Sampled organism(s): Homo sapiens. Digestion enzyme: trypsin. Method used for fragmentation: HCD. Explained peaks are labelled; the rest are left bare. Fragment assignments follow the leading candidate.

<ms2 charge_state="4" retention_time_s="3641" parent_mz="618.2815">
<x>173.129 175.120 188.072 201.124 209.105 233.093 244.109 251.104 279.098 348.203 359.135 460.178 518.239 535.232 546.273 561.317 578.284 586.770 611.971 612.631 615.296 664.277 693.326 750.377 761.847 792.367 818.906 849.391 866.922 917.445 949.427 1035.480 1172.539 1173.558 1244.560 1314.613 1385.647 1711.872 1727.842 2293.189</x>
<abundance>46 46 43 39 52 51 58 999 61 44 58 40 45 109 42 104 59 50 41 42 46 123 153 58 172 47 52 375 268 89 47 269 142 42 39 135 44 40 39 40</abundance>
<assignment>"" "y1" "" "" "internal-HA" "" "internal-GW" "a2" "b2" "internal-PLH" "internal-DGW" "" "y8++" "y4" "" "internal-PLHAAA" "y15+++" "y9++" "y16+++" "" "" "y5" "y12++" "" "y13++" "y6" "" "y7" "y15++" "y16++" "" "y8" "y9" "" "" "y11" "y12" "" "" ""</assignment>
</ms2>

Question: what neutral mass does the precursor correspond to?
It is 2469.097 Da, since (m/z − 1.00728) × 4 gives that value.

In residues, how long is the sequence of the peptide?
Residues: 21.

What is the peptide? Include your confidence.
1. DYDGWTPLHAAAHWGKEEAC[Carbamidomethyl]R	99%

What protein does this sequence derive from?
Protein phosphatase 1 regulatory subunit 12A (PPP1R12A, O14974), residues 229 to 249.

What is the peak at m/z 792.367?
Peak m/z 792.367 -> y6: the last 6 residues (KEEACR), charge 1+.